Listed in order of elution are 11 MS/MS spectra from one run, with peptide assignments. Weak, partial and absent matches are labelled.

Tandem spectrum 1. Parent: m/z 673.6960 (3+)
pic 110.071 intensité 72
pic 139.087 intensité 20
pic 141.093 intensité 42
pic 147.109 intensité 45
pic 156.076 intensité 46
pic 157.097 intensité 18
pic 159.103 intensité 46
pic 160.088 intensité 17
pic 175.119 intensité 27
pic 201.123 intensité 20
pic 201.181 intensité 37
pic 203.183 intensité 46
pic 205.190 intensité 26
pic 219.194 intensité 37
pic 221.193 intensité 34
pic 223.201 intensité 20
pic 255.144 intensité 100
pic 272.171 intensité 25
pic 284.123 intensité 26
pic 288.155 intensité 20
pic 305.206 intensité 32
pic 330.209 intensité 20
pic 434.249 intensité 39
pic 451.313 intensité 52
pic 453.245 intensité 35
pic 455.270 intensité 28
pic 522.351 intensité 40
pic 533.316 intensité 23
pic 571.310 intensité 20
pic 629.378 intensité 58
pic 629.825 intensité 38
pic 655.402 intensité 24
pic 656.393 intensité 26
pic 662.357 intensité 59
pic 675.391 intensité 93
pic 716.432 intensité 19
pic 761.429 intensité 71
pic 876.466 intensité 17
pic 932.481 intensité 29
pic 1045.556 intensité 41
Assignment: (+304.21)-EVEVPGEVC(+57.02)GHAK(+304.21) - 0.99
Chemical formula: C73[13C]14H143N23[15N]2O27S
Mass error: -2.7 ppm
Bonds covered: 9 of 12
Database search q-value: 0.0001
Order taken from the database: P5-V8
What each peak is:
pic 110.071 intensité 72 = immonium H
pic 139.087 intensité 20 = none
pic 141.093 intensité 42 = none
pic 147.109 intensité 45 = none
pic 156.076 intensité 46 = none
pic 157.097 intensité 18 = none
pic 159.103 intensité 46 = none
pic 160.088 intensité 17 = none
pic 175.119 intensité 27 = none
pic 201.123 intensité 20 = none
pic 201.181 intensité 37 = none
pic 203.183 intensité 46 = none
pic 205.190 intensité 26 = none
pic 219.194 intensité 37 = none
pic 221.193 intensité 34 = none
pic 223.201 intensité 20 = none
pic 255.144 intensité 100 = none
pic 272.171 intensité 25 = none
pic 284.123 intensité 26 = internal PGE
pic 288.155 intensité 20 = none
pic 305.206 intensité 32 = none
pic 330.209 intensité 20 = y_3++
pic 434.249 intensité 39 = b_1
pic 451.313 intensité 52 = y_1
pic 453.245 intensité 35 = none
pic 455.270 intensité 28 = none
pic 522.351 intensité 40 = y_2
pic 533.316 intensité 23 = b_2
pic 571.310 intensité 20 = none
pic 629.378 intensité 58 = none
pic 629.825 intensité 38 = y_9++
pic 655.402 intensité 24 = none
pic 656.393 intensité 26 = none
pic 662.357 intensité 59 = b_3
pic 675.391 intensité 93 = none
pic 716.432 intensité 19 = y_4
pic 761.429 intensité 71 = b_4
pic 876.466 intensité 17 = y_5
pic 932.481 intensité 29 = none
pic 1045.556 intensité 41 = none

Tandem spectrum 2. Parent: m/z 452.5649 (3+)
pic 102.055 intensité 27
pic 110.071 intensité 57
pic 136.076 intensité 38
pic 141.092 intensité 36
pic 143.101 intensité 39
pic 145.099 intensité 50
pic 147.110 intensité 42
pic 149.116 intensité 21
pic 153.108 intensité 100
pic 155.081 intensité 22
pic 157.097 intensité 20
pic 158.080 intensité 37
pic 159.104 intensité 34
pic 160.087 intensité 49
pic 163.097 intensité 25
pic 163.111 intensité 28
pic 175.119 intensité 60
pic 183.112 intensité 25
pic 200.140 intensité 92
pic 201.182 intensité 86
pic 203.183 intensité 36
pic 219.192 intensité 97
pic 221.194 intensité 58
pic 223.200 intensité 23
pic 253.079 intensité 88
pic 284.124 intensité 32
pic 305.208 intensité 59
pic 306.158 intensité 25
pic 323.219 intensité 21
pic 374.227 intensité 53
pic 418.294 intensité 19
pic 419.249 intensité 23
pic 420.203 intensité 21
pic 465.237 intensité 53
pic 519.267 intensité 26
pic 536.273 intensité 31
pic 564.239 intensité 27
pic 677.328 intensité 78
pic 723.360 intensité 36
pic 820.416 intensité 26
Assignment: (+304.21)-C(+57.02)APGFVMNR - 0.85
Chemical formula: C51[13C]7H94N17[15N]O15S2
Mass error: -4.7 ppm
Bonds covered: 6 of 8
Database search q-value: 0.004
Order taken from the database: G4-F5, M7-N8
What each peak is:
pic 102.055 intensité 27 = none
pic 110.071 intensité 57 = none
pic 136.076 intensité 38 = none
pic 141.092 intensité 36 = none
pic 143.101 intensité 39 = none
pic 145.099 intensité 50 = none
pic 147.110 intensité 42 = none
pic 149.116 intensité 21 = none
pic 153.108 intensité 100 = none
pic 155.081 intensité 22 = none
pic 157.097 intensité 20 = none
pic 158.080 intensité 37 = none
pic 159.104 intensité 34 = none
pic 160.087 intensité 49 = none
pic 163.097 intensité 25 = none
pic 163.111 intensité 28 = none
pic 175.119 intensité 60 = y_1
pic 183.112 intensité 25 = none
pic 200.140 intensité 92 = none
pic 201.182 intensité 86 = none
pic 203.183 intensité 36 = none
pic 219.192 intensité 97 = none
pic 221.194 intensité 58 = none
pic 223.200 intensité 23 = none
pic 253.079 intensité 88 = none
pic 284.124 intensité 32 = none
pic 305.208 intensité 59 = none
pic 306.158 intensité 25 = none
pic 323.219 intensité 21 = none
pic 374.227 intensité 53 = none
pic 418.294 intensité 19 = none
pic 419.249 intensité 23 = none
pic 420.203 intensité 21 = y_3
pic 465.237 intensité 53 = b_1
pic 519.267 intensité 26 = y_4
pic 536.273 intensité 31 = b_2
pic 564.239 intensité 27 = none
pic 677.328 intensité 78 = none
pic 723.360 intensité 36 = y_6
pic 820.416 intensité 26 = y_7

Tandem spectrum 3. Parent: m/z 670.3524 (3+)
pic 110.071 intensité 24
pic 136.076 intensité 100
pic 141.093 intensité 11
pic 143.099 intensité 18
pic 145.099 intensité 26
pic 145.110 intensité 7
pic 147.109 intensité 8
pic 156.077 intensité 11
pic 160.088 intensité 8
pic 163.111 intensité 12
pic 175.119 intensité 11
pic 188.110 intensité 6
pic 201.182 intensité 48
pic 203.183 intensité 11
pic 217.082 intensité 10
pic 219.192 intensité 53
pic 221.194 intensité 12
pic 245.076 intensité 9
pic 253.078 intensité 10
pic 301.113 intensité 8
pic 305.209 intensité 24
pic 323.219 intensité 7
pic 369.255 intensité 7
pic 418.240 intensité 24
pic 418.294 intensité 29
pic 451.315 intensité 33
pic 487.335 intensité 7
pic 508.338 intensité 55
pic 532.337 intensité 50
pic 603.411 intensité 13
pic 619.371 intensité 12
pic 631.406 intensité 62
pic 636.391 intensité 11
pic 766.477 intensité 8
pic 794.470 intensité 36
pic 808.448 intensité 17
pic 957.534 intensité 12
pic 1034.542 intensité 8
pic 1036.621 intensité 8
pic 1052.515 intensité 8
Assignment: (+304.21)-INVYYN(+0.98)EGN(+0.98)QGK(+304.21) - 0.90
Chemical formula: C75[13C]14H137N21[15N]2O29
Mass error: -0.5 ppm
Bonds covered: 9 of 11
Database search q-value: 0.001
Order taken from the database: N6-E7, G8-N9
What each peak is:
pic 110.071 intensité 24 = none
pic 136.076 intensité 100 = immonium Y
pic 141.093 intensité 11 = none
pic 143.099 intensité 18 = none
pic 145.099 intensité 26 = none
pic 145.110 intensité 7 = none
pic 147.109 intensité 8 = none
pic 156.077 intensité 11 = none
pic 160.088 intensité 8 = none
pic 163.111 intensité 12 = none
pic 175.119 intensité 11 = none
pic 188.110 intensité 6 = none
pic 201.182 intensité 48 = none
pic 203.183 intensité 11 = none
pic 217.082 intensité 10 = internal N(+0.98)E-CO
pic 219.192 intensité 53 = none
pic 221.194 intensité 12 = none
pic 245.076 intensité 9 = internal N(+0.98)E
pic 253.078 intensité 10 = none
pic 301.113 intensité 8 = internal GN(+0.98)Q
pic 305.209 intensité 24 = tag ion
pic 323.219 intensité 7 = none
pic 369.255 intensité 7 = none
pic 418.240 intensité 24 = none
pic 418.294 intensité 29 = b_1
pic 451.315 intensité 33 = y_1
pic 487.335 intensité 7 = none
pic 508.338 intensité 55 = y_2
pic 532.337 intensité 50 = b_2
pic 603.411 intensité 13 = a_3
pic 619.371 intensité 12 = y_3-NH3
pic 631.406 intensité 62 = b_3
pic 636.391 intensité 11 = y_3
pic 766.477 intensité 8 = a_4
pic 794.470 intensité 36 = b_4
pic 808.448 intensité 17 = y_5
pic 957.534 intensité 12 = b_5
pic 1034.542 intensité 8 = none
pic 1036.621 intensité 8 = none
pic 1052.515 intensité 8 = y_7

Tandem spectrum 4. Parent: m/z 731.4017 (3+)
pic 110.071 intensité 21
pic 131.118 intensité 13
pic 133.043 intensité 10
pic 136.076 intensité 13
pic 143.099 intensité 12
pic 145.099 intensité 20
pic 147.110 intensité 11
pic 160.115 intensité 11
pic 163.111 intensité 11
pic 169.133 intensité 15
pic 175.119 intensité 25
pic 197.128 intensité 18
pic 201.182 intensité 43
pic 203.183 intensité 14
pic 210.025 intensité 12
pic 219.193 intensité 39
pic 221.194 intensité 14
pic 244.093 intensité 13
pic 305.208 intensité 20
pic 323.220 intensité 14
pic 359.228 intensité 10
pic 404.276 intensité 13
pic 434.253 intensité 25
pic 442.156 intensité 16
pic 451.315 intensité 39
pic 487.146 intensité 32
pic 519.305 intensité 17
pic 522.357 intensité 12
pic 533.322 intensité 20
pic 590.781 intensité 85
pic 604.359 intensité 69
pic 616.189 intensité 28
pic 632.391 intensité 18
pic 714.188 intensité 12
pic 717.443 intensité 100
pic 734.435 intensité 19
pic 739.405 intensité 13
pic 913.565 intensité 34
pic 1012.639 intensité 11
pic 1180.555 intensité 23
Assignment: (+304.21)-EVALPVVPN(+0.98)NDC(+57.02)QK(+304.21) - 0.65; else (+304.21)-EVALPVVPNN(+0.98)DC(+57.02)QK(+304.21) - 0.35
The peaks do not settle the modification site.
What each peak is for the leading candidate:
pic 110.071 intensité 21 = none
pic 131.118 intensité 13 = none
pic 133.043 intensité 10 = immonium C(cam)
pic 136.076 intensité 13 = none
pic 143.099 intensité 12 = none
pic 145.099 intensité 20 = none
pic 147.110 intensité 11 = none
pic 160.115 intensité 11 = none
pic 163.111 intensité 11 = none
pic 169.133 intensité 15 = internal PV-CO
pic 175.119 intensité 25 = none
pic 197.128 intensité 18 = internal PV
pic 201.182 intensité 43 = none
pic 203.183 intensité 14 = none
pic 210.025 intensité 12 = none
pic 219.193 intensité 39 = none
pic 221.194 intensité 14 = none
pic 244.093 intensité 13 = none
pic 305.208 intensité 20 = none
pic 323.220 intensité 14 = none
pic 359.228 intensité 10 = none
pic 404.276 intensité 13 = none
pic 434.253 intensité 25 = b_1
pic 442.156 intensité 16 = internal PN(+0.98)ND
pic 451.315 intensité 39 = y_1
pic 487.146 intensité 32 = none
pic 519.305 intensité 17 = none
pic 522.357 intensité 12 = none
pic 533.322 intensité 20 = b_2
pic 590.781 intensité 85 = y_7++
pic 604.359 intensité 69 = b_3
pic 616.189 intensité 28 = none
pic 632.391 intensité 18 = none
pic 714.188 intensité 12 = none
pic 717.443 intensité 100 = b_4
pic 734.435 intensité 19 = none
pic 739.405 intensité 13 = y_3
pic 913.565 intensité 34 = b_6
pic 1012.639 intensité 11 = b_7
pic 1180.555 intensité 23 = y_7

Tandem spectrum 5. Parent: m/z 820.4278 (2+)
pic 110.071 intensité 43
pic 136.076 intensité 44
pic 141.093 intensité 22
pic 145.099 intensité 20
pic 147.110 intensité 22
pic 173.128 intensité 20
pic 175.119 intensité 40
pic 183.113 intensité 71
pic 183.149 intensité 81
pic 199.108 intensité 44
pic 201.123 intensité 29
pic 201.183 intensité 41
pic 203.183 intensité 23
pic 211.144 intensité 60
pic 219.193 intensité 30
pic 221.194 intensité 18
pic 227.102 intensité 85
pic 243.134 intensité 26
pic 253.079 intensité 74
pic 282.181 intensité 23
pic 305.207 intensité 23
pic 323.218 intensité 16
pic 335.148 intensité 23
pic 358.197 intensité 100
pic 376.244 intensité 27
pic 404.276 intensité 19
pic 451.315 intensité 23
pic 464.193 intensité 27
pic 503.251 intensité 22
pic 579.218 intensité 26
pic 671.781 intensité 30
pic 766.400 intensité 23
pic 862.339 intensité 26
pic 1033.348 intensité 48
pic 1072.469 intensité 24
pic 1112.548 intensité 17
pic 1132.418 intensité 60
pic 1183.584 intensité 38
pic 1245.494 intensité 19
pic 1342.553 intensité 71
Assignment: (+304.21)-SC(+57.02)TISTSAAVPEL - 0.70
What each peak is:
pic 110.071 intensité 43 = none
pic 136.076 intensité 44 = none
pic 141.093 intensité 22 = none
pic 145.099 intensité 20 = none
pic 147.110 intensité 22 = none
pic 173.128 intensité 20 = none
pic 175.119 intensité 40 = none
pic 183.113 intensité 71 = none
pic 183.149 intensité 81 = none
pic 199.108 intensité 44 = none
pic 201.123 intensité 29 = none
pic 201.183 intensité 41 = none
pic 203.183 intensité 23 = none
pic 211.144 intensité 60 = none
pic 219.193 intensité 30 = none
pic 221.194 intensité 18 = none
pic 227.102 intensité 85 = none
pic 243.134 intensité 26 = y_2-H2O
pic 253.079 intensité 74 = none
pic 282.181 intensité 23 = none
pic 305.207 intensité 23 = none
pic 323.218 intensité 16 = none
pic 335.148 intensité 23 = none
pic 358.197 intensité 100 = y_3
pic 376.244 intensité 27 = none
pic 404.276 intensité 19 = none
pic 451.315 intensité 23 = none
pic 464.193 intensité 27 = none
pic 503.251 intensité 22 = none
pic 579.218 intensité 26 = none
pic 671.781 intensité 30 = none
pic 766.400 intensité 23 = b_4
pic 862.339 intensité 26 = none
pic 1033.348 intensité 48 = none
pic 1072.469 intensité 24 = none
pic 1112.548 intensité 17 = b_8
pic 1132.418 intensité 60 = none
pic 1183.584 intensité 38 = b_9
pic 1245.494 intensité 19 = none
pic 1342.553 intensité 71 = none

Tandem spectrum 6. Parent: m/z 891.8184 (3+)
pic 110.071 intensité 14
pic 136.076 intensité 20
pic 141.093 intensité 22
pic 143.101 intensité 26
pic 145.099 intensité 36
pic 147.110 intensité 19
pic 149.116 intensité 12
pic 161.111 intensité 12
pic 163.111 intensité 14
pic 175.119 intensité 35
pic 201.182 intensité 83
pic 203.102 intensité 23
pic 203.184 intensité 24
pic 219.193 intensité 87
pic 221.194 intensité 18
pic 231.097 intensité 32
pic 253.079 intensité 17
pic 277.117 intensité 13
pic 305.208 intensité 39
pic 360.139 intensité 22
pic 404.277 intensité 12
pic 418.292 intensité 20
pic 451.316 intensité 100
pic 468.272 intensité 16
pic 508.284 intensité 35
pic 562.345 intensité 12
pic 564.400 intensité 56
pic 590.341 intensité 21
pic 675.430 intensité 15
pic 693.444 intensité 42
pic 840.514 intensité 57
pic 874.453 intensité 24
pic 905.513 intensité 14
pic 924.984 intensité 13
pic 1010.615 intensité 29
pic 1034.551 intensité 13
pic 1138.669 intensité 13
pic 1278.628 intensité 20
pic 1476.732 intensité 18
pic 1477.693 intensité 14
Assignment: TEELK(+304.21)EEDVGTGAGLFEIK(+304.21) - 0.99
Chemical formula: C104[13C]14H193N27[15N]2O40
Mass error: -1.4 ppm
Bonds covered: 11 of 18
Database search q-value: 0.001
Order taken from the database: T1-E2, L4-K5, E7-D8, V9-T11, G12-A13, G14-L15
What each peak is:
pic 110.071 intensité 14 = none
pic 136.076 intensité 20 = none
pic 141.093 intensité 22 = none
pic 143.101 intensité 26 = none
pic 145.099 intensité 36 = none
pic 147.110 intensité 19 = none
pic 149.116 intensité 12 = none
pic 161.111 intensité 12 = none
pic 163.111 intensité 14 = none
pic 175.119 intensité 35 = none
pic 201.182 intensité 83 = none
pic 203.102 intensité 23 = a_2
pic 203.184 intensité 24 = none
pic 219.193 intensité 87 = none
pic 221.194 intensité 18 = none
pic 231.097 intensité 32 = b_2
pic 253.079 intensité 17 = none
pic 277.117 intensité 13 = none
pic 305.208 intensité 39 = tag ion
pic 360.139 intensité 22 = b_3
pic 404.277 intensité 12 = none
pic 418.292 intensité 20 = none
pic 451.316 intensité 100 = y_1
pic 468.272 intensité 16 = none
pic 508.284 intensité 35 = none
pic 562.345 intensité 12 = none
pic 564.400 intensité 56 = y_2
pic 590.341 intensité 21 = none
pic 675.430 intensité 15 = y_3-H2O
pic 693.444 intensité 42 = y_3
pic 840.514 intensité 57 = y_4
pic 874.453 intensité 24 = none
pic 905.513 intensité 14 = b_5
pic 924.984 intensité 13 = none
pic 1010.615 intensité 29 = y_6
pic 1034.551 intensité 13 = b_6
pic 1138.669 intensité 13 = y_8
pic 1278.628 intensité 20 = b_8
pic 1476.732 intensité 18 = none
pic 1477.693 intensité 14 = none

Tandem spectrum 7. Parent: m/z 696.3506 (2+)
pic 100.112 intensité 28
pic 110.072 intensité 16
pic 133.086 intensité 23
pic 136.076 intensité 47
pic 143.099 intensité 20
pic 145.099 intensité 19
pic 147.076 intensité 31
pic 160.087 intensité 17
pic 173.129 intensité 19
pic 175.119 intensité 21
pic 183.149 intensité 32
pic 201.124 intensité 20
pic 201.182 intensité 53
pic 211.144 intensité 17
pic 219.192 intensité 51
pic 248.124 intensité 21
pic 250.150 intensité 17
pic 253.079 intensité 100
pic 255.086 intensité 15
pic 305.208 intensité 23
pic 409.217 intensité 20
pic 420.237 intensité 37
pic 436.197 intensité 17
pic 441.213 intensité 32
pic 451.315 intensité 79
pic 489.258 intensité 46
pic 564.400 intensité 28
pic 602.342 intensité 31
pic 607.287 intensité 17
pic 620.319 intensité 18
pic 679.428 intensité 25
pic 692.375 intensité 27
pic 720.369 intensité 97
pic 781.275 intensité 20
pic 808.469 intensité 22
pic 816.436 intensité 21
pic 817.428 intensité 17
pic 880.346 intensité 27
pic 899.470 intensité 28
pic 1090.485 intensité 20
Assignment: (+304.21)-DEALTFYTQ - 0.35
What each peak is:
pic 100.112 intensité 28 = none
pic 110.072 intensité 16 = none
pic 133.086 intensité 23 = none
pic 136.076 intensité 47 = immonium Y
pic 143.099 intensité 20 = none
pic 145.099 intensité 19 = none
pic 147.076 intensité 31 = y_1
pic 160.087 intensité 17 = none
pic 173.129 intensité 19 = none
pic 175.119 intensité 21 = none
pic 183.149 intensité 32 = none
pic 201.124 intensité 20 = none
pic 201.182 intensité 53 = none
pic 211.144 intensité 17 = none
pic 219.192 intensité 51 = none
pic 248.124 intensité 21 = y_2
pic 250.150 intensité 17 = none
pic 253.079 intensité 100 = none
pic 255.086 intensité 15 = none
pic 305.208 intensité 23 = none
pic 409.217 intensité 20 = none
pic 420.237 intensité 37 = b_1
pic 436.197 intensité 17 = none
pic 441.213 intensité 32 = none
pic 451.315 intensité 79 = none
pic 489.258 intensité 46 = none
pic 564.400 intensité 28 = none
pic 602.342 intensité 31 = none
pic 607.287 intensité 17 = none
pic 620.319 intensité 18 = b_3
pic 679.428 intensité 25 = none
pic 692.375 intensité 27 = none
pic 720.369 intensité 97 = none
pic 781.275 intensité 20 = none
pic 808.469 intensité 22 = none
pic 816.436 intensité 21 = b_5-H2O
pic 817.428 intensité 17 = none
pic 880.346 intensité 27 = none
pic 899.470 intensité 28 = none
pic 1090.485 intensité 20 = none

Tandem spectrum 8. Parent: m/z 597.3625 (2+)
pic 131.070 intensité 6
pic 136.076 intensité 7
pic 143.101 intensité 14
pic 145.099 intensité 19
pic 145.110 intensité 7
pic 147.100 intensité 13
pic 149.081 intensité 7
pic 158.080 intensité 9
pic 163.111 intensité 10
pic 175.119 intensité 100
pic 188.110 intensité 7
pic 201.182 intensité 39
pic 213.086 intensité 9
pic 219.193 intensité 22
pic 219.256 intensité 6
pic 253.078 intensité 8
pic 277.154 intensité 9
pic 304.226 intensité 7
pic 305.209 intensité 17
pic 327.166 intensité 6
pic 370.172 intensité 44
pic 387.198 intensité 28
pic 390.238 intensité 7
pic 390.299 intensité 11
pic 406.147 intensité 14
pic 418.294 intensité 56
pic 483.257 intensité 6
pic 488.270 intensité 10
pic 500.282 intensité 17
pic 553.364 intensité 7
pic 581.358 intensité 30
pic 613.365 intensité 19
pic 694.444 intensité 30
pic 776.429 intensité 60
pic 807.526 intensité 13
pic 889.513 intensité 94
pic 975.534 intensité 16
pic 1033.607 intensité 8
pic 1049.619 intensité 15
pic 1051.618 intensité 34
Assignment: (+304.21)-LYLLPDR - 0.98
Chemical formula: C49[13C]7H92N13[15N]O14
Mass error: -1.5 ppm
Bonds covered: 5 of 6
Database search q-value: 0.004
Order taken from the database: P5-D6
What each peak is:
pic 131.070 intensité 6 = none
pic 136.076 intensité 7 = immonium Y
pic 143.101 intensité 14 = none
pic 145.099 intensité 19 = none
pic 145.110 intensité 7 = none
pic 147.100 intensité 13 = none
pic 149.081 intensité 7 = none
pic 158.080 intensité 9 = none
pic 163.111 intensité 10 = none
pic 175.119 intensité 100 = y_1
pic 188.110 intensité 7 = none
pic 201.182 intensité 39 = none
pic 213.086 intensité 9 = internal PD
pic 219.193 intensité 22 = none
pic 219.256 intensité 6 = none
pic 253.078 intensité 8 = none
pic 277.154 intensité 9 = internal YL
pic 304.226 intensité 7 = none
pic 305.209 intensité 17 = tag ion
pic 327.166 intensité 6 = none
pic 370.172 intensité 44 = y_3-NH3
pic 387.198 intensité 28 = y_3
pic 390.238 intensité 7 = internal YLL
pic 390.299 intensité 11 = a_1
pic 406.147 intensité 14 = none
pic 418.294 intensité 56 = b_1
pic 483.257 intensité 6 = y_4-NH3
pic 488.270 intensité 10 = none
pic 500.282 intensité 17 = y_4
pic 553.364 intensité 7 = a_2
pic 581.358 intensité 30 = b_2
pic 613.365 intensité 19 = y_5
pic 694.444 intensité 30 = b_3
pic 776.429 intensité 60 = y_6
pic 807.526 intensité 13 = b_4
pic 889.513 intensité 94 = none
pic 975.534 intensité 16 = none
pic 1033.607 intensité 8 = none
pic 1049.619 intensité 15 = none
pic 1051.618 intensité 34 = none

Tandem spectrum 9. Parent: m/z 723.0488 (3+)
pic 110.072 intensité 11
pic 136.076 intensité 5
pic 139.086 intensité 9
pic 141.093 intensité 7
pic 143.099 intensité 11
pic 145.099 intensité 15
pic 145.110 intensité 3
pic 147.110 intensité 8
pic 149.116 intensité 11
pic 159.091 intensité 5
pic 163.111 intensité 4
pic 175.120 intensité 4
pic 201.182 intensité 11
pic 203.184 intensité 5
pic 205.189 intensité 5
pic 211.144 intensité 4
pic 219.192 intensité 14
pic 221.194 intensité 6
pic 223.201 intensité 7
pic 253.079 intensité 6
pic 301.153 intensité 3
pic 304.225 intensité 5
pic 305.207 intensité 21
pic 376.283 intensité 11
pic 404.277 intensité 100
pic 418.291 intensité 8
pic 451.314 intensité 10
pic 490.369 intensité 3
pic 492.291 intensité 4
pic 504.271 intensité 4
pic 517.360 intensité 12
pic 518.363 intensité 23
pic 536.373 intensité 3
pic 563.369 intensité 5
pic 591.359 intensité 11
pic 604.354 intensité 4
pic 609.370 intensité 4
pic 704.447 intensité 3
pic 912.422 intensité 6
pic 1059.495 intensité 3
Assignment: (+304.21)-EEAYDFLEVDTVK(+304.21) picked at isotope +1 - 0.45
What each peak is:
pic 110.072 intensité 11 = none
pic 136.076 intensité 5 = immonium Y
pic 139.086 intensité 9 = none
pic 141.093 intensité 7 = none
pic 143.099 intensité 11 = none
pic 145.099 intensité 15 = none
pic 145.110 intensité 3 = none
pic 147.110 intensité 8 = none
pic 149.116 intensité 11 = none
pic 159.091 intensité 5 = none
pic 163.111 intensité 4 = none
pic 175.120 intensité 4 = none
pic 201.182 intensité 11 = none
pic 203.184 intensité 5 = none
pic 205.189 intensité 5 = none
pic 211.144 intensité 4 = none
pic 219.192 intensité 14 = none
pic 221.194 intensité 6 = none
pic 223.201 intensité 7 = none
pic 253.079 intensité 6 = none
pic 301.153 intensité 3 = none
pic 304.225 intensité 5 = none
pic 305.207 intensité 21 = none
pic 376.283 intensité 11 = none
pic 404.277 intensité 100 = none
pic 418.291 intensité 8 = none
pic 451.314 intensité 10 = y_1
pic 490.369 intensité 3 = none
pic 492.291 intensité 4 = none
pic 504.271 intensité 4 = none
pic 517.360 intensité 12 = none
pic 518.363 intensité 23 = none
pic 536.373 intensité 3 = none
pic 563.369 intensité 5 = none
pic 591.359 intensité 11 = none
pic 604.354 intensité 4 = none
pic 609.370 intensité 4 = none
pic 704.447 intensité 3 = none
pic 912.422 intensité 6 = b_5
pic 1059.495 intensité 3 = b_6

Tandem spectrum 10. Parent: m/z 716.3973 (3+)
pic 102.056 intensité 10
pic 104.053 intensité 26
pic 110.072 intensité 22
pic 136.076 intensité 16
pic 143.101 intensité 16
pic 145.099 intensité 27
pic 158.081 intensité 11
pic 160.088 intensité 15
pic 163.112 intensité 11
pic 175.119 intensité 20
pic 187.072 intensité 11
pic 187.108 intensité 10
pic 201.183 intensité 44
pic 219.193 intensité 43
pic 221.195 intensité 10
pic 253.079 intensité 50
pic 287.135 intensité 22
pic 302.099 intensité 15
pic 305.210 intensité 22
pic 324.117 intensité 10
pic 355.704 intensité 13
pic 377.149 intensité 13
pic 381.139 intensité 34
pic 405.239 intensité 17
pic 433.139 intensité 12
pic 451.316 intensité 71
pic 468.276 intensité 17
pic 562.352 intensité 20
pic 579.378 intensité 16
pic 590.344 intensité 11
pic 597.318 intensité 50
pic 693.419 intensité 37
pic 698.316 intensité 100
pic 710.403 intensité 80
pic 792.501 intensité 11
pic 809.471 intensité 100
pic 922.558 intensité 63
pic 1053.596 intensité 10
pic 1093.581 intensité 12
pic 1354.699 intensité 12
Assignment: (+304.21)-YELVLMGEDVNQK(+304.21) picked at isotope +1 - 0.99
Chemical formula: C81[13C]14H156N22[15N]2O29S
Bonds covered: 10 of 12
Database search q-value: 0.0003
Order taken from the database: G7-D9
What each peak is:
pic 102.056 intensité 10 = immonium E
pic 104.053 intensité 26 = immonium M
pic 110.072 intensité 22 = none
pic 136.076 intensité 16 = immonium Y
pic 143.101 intensité 16 = none
pic 145.099 intensité 27 = none
pic 158.081 intensité 11 = none
pic 160.088 intensité 15 = none
pic 163.112 intensité 11 = none
pic 175.119 intensité 20 = none
pic 187.072 intensité 11 = internal GE
pic 187.108 intensité 10 = none
pic 201.183 intensité 44 = none
pic 219.193 intensité 43 = none
pic 221.195 intensité 10 = none
pic 253.079 intensité 50 = none
pic 287.135 intensité 22 = none
pic 302.099 intensité 15 = internal GED
pic 305.210 intensité 22 = tag ion
pic 324.117 intensité 10 = none
pic 355.704 intensité 13 = none
pic 377.149 intensité 13 = none
pic 381.139 intensité 34 = none
pic 405.239 intensité 17 = none
pic 433.139 intensité 12 = internal MGED
pic 451.316 intensité 71 = y_1
pic 468.276 intensité 17 = b_1
pic 562.352 intensité 20 = y_2-NH3
pic 579.378 intensité 16 = y_2
pic 590.344 intensité 11 = none
pic 597.318 intensité 50 = b_2
pic 693.419 intensité 37 = y_3
pic 698.316 intensité 100 = none
pic 710.403 intensité 80 = b_3
pic 792.501 intensité 11 = none
pic 809.471 intensité 100 = b_4
pic 922.558 intensité 63 = b_5
pic 1053.596 intensité 10 = b_6
pic 1093.581 intensité 12 = y_7
pic 1354.699 intensité 12 = b_9

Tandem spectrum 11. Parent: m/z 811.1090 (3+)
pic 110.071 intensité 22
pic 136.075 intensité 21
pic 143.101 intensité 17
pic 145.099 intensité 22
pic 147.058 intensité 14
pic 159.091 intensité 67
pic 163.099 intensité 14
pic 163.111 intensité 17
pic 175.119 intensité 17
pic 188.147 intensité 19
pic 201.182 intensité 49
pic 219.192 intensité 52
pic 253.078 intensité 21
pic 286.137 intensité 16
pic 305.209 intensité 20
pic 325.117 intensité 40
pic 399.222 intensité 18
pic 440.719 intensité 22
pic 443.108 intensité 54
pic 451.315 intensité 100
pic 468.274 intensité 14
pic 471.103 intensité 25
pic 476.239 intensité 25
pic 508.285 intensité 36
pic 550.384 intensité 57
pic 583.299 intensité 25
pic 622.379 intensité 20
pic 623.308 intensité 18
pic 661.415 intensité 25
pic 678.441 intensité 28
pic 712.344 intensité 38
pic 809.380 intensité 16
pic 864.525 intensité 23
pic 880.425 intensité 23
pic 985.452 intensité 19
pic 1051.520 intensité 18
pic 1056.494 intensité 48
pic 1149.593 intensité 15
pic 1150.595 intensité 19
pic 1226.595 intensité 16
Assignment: (+304.21)-YDEVC(+71.04)ALGLDLWQVK(+304.21) - 0.75
What each peak is:
pic 110.071 intensité 22 = none
pic 136.075 intensité 21 = immonium Y
pic 143.101 intensité 17 = none
pic 145.099 intensité 22 = none
pic 147.058 intensité 14 = none
pic 159.091 intensité 67 = immonium W
pic 163.099 intensité 14 = none
pic 163.111 intensité 17 = none
pic 175.119 intensité 17 = none
pic 188.147 intensité 19 = none
pic 201.182 intensité 49 = none
pic 219.192 intensité 52 = none
pic 253.078 intensité 21 = none
pic 286.137 intensité 16 = internal GLD
pic 305.209 intensité 20 = tag ion
pic 325.117 intensité 40 = none
pic 399.222 intensité 18 = internal LGLD
pic 440.719 intensité 22 = none
pic 443.108 intensité 54 = none
pic 451.315 intensité 100 = y_1
pic 468.274 intensité 14 = b_1
pic 471.103 intensité 25 = none
pic 476.239 intensité 25 = none
pic 508.285 intensité 36 = none
pic 550.384 intensité 57 = y_2
pic 583.299 intensité 25 = b_2
pic 622.379 intensité 20 = none
pic 623.308 intensité 18 = none
pic 661.415 intensité 25 = y_3-NH3
pic 678.441 intensité 28 = y_3
pic 712.344 intensité 38 = b_3
pic 809.380 intensité 16 = none
pic 864.525 intensité 23 = y_4
pic 880.425 intensité 23 = none
pic 985.452 intensité 19 = b_5
pic 1051.520 intensité 18 = none
pic 1056.494 intensité 48 = b_6
pic 1149.593 intensité 15 = none
pic 1150.595 intensité 19 = none
pic 1226.595 intensité 16 = b_8

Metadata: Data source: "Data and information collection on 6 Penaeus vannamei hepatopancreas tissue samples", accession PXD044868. The biological source of the sample is Penaeus vannamei. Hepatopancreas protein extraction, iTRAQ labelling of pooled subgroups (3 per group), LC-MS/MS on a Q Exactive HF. Recorded for this sample: material: hepatopancreas; treatment: white spot syndrome virus infection; time: 12 h post infection. The peptides result from digestion with trypsin. The instrument used was Q Exactive HF.